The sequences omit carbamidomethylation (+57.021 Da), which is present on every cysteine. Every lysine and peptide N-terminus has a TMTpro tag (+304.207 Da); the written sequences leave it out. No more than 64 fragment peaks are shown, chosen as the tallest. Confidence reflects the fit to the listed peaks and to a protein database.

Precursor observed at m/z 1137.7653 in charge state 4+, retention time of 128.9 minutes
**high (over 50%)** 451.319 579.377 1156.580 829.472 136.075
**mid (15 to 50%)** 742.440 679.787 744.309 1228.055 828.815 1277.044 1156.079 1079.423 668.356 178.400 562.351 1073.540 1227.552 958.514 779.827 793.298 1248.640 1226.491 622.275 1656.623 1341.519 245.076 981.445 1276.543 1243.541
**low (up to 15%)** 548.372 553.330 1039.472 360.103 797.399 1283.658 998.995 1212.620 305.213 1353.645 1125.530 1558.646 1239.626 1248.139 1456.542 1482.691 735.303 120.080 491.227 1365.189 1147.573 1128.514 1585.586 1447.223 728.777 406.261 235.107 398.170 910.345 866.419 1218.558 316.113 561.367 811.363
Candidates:
- TFDES[+79.9663]DFDDEAYYAALGTRPPINMEELDESYQK | confident
Calculated mass: 4547.0537 Da | Mass error: -4.7 ppm | Explained intensity: 75% | Bond coverage: 22 of 32 | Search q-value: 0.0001 | From protein: Lymphokine-activated killer T-cell-originated protein kinase (PBK, Q96KB5) | Residues: 260-292 | Neutral mass: 4547.032 Da | Order taken from the database: S5-D6, G17-R19, P20-L27
Peak identities:
120.08: imm F
136.08: imm Y
235.11: internal AY
245.08: internal DE
305.21: cleaved tag
316.11: internal DEA
360.10: internal DDE
398.17: internal AYY
406.26: b1
451.32: y1
553.33: b2
561.37: y2-H2O
562.35: y2-NH3
579.38: y2
668.36: b3
742.44: y3
797.40: b4
829.47: y4
866.42: b5-H3PO4
958.51: y5
981.45: b6-H3PO4
999.00: y14²⁺
1073.54: y6
1079.42: b6
1128.51: b7-H3PO4
1147.57: y17-NH3²⁺
1156.08: y17²⁺
1156.58: y17²⁺ M+1
1212.62: y18²⁺
1226.49: b7
1227.55: b19-H3PO4²⁺
1228.06: b19-H3PO4²⁺ M+1
1239.63: y19-NH3²⁺
1243.54: b8-H3PO4
1248.14: y19²⁺
1248.64: y19²⁺ M+1
1276.54: b19²⁺
1277.04: b19²⁺ M+1
1283.66: y20²⁺
1341.52: b8
1365.19: y21²⁺
1456.54: b9
1558.65: b11-H3PO4
1585.59: b10
1656.62: b11

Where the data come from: The analysed material came from Homo sapiens. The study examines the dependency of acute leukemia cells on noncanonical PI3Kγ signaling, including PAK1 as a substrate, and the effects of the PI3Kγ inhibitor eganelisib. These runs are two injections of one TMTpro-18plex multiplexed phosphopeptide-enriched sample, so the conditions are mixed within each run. Sample conditions: extract: phosphopeptide enrichment (Fe-NTA). Proteins were cut into peptides with trypsin. Recorded with HCD fragmentation (instrument: Orbitrap Fusion Lumos).